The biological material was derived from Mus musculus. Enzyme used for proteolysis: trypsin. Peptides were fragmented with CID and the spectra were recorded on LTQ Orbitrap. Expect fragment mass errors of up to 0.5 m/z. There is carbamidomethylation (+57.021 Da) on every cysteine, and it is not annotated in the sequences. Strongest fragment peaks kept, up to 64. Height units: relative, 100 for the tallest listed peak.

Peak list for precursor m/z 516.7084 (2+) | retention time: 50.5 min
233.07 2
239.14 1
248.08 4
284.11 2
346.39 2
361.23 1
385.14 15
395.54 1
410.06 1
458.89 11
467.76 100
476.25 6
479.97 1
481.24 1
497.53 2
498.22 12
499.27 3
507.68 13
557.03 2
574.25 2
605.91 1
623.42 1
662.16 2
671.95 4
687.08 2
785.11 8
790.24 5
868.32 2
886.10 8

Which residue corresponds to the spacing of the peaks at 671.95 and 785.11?
Delta = 113.16; match: leucine or isoleucine (L/I) (residue mass 113.08).

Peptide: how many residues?
Residue count: 8.

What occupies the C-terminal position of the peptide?
K, lysine.

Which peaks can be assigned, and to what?
248.08 (y2); 458.89 (b4-H3PO4); 467.76 (parent-H3PO4++); 476.25 (y4); 507.68 (parent-H2O++); 574.25 (b5-H3PO4); 671.95 (b5); 785.11 (b6); 790.24 (y6); 868.32 (b7-H2O); 886.10 (b7)

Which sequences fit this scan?
[Gln->pyro-Glu]-QMS[Phospho]FDLTK
Match confidence: confident